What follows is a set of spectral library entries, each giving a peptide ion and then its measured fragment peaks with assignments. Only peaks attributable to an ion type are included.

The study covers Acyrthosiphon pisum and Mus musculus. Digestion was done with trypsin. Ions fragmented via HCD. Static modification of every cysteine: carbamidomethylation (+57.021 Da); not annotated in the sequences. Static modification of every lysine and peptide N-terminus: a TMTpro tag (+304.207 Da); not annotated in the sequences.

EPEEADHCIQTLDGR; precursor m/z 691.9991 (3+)
    110.071,100 = imm. H
    175.119,18 = y1
    232.141,68 = y2
    305.215,20 = tag ion
    434.257,40 = b1
    556.764,15 = b7^2
    561.302,17 = y5
    636.778,13 = b8^2
    637.281,14 = b8^2+i
    660.352,16 = b3
    689.358,26 = y6
    789.396,15 = b4
    802.442,38 = y7
    962.473,44 = y8
    975.460,49 = b6
    1099.532,18 = y9
Probability correct: 99%